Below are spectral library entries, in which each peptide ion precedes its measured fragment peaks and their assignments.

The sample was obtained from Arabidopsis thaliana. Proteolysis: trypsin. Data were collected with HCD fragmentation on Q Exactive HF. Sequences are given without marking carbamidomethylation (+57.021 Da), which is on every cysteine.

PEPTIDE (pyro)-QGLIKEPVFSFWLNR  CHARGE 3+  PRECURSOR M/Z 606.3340
159.092 : 31 "immonium W"; 169.134 : 7; 175.119 : 16 "y1"; 207.113 : 23 "int(FS-CO)"; 217.097 : 6 "int(FS-H2O)"; 235.108 : 9 "int(FS)"; 258.145 : 5 "int(KE)"; 272.136 : 9 "y2-NH3"; 286.154 : 9 "y4-NH3++"; 289.162 : 17 "y2";
306.160 : 5 "int(FW-CO)"; 334.155 : 5 "int(FW)"; 367.235 : 15 "a4"; 368.199 : 5 "y5++"; 385.220 : 6 "y3-NH3"; 395.229 : 13 "b4"; 402.246 : 52 "y3"; 410.751 : 4; 426.272 : 5; 454.266 : 22 "int(KEPV)";
523.324 : 6 "b5"; 571.300 : 6 "y4-NH3"; 588.325 : 100 "y4"; 601.335 : 5; 634.356 : 15 "b6-H2O"; 652.367 : 62 "b6"; 670.355 : 5; 688.367 : 5; 721.389 : 5; 735.393 : 52 "y5";
749.419 : 22 "b7"; 804.414 : 4 "y6-H2O"; 820.494 : 7 "a8"; 822.425 : 75 "y6"; 848.488 : 47 "b8"; 951.484 : 7 "y7-H2O"; 969.494 : 47 "y7"; 995.554 : 7 "b9"; 1064.577 : 6 "b10-H2O"; 1082.587 : 4 "b10"
Match probability: 99%

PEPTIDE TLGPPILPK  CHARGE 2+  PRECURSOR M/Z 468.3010
142.123 : 4; 143.118 : 8 "int(LG-CO)"; 147.113 : 9 "y1"; 155.082 : 8 "int(GP)"; 157.134 : 18; 159.091 : 5; 171.112 : 3 "int(LG)"; 173.128 : 3; 175.119 : 10; 185.128 : 4;
187.144 : 100 "a2"; 207.113 : 3; 211.144 : 4 "int(PI)"; 215.139 : 16 "b2"; 226.155 : 4 "y2-H2O"; 233.165 : 6; 244.166 : 16 "y2"; 252.134 : 5 "int(GPP)"; 255.145 : 3; 272.167 : 3;
303.203 : 4; 308.198 : 5 "int(PPI)"; 332.723 : 6 "y6++"; 337.224 : 8; 357.250 : 6 "y3"; 365.219 : 11 "int(LGPP)"; 421.280 : 4 "int(PPIL)"; 450.308 : 8; 462.214 : 6; 478.302 : 25;
567.387 : 8 "y5"; 579.351 : 3 "b6"; 664.438 : 10 "y6"; 669.381 : 4; 676.350 : 3; 701.382 : 3; 720.391 : 7; 721.465 : 40 "y7"; 732.442 : 3; 751.399 : 20
Match probability: 99%

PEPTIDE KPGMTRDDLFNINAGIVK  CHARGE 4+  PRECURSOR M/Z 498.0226
143.118 : 26; 147.113 : 18 "y1"; 175.119 : 19; 186.087 : 11; 189.087 : 14; 214.118 : 9; 228.170 : 9 "y2-H2O"; 233.165 : 9; 242.149 : 10 "int(AGI)"; 243.109 : 12 "int(NAG)";
246.181 : 24 "y2"; 276.167 : 12; 389.253 : 16; 416.286 : 17 "y4"; 451.213 : 42 "b8++"; 465.286 : 10; 487.324 : 26 "y5"; 490.299 : 22; 507.755 : 49 "b9++"; 513.315 : 17;
567.292 : 14; 581.289 : 34 "b10++"; 584.347 : 30; 590.977 : 17; 591.349 : 52; 601.367 : 44 "y6"; 604.868 : 21; 629.803 : 15 "b11-NH3++"; 633.378 : 100; 638.311 : 76 "b11++";
661.372 : 16; 672.333 : 15; 697.415 : 12; 702.377 : 24; 720.388 : 63; 721.400 : 25; 767.418 : 26; 913.455 : 11; 1050.493 : 12; 1147.516 : 14
Match probability: 99%